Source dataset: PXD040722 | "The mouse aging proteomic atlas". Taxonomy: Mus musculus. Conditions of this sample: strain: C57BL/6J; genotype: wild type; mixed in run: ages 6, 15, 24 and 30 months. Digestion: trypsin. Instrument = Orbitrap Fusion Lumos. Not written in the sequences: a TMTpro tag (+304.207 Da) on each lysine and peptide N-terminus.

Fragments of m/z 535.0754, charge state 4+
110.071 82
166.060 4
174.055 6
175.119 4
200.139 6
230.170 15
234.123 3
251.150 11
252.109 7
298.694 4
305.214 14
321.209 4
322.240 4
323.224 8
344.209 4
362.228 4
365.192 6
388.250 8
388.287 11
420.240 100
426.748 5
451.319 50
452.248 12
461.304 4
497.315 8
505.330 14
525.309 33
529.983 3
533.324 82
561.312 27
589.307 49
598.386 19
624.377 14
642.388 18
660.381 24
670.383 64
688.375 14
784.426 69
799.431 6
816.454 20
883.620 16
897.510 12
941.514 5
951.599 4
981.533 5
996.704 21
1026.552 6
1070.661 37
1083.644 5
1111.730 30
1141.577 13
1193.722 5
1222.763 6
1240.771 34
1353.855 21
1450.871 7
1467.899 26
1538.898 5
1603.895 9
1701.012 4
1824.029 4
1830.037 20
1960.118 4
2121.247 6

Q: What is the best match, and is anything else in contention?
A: DIHNLEDIKK [near certain, 99%]

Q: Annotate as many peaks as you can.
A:
y1 +K	451.32
y2 +K	883.62
y3 +I	996.70
y4 +D	1111.73
y5 +E	1240.77
y6 +L	1353.86
y7 +N	1467.90
b1 +D	420.24
b2 +I	533.32
b3 +H	670.38
b4 +N	784.43
b5 +L	897.51
b6 +E	1026.55
b7 +D	1141.58
y5-H2O	1222.76
y7-NH3	1450.87
y9-NH3	1701.01
a2	505.33
a3	642.39
internal-IH	251.15
internal-HN	252.11
internal-IHN	365.19
immonium H	110.07
tag ion	305.21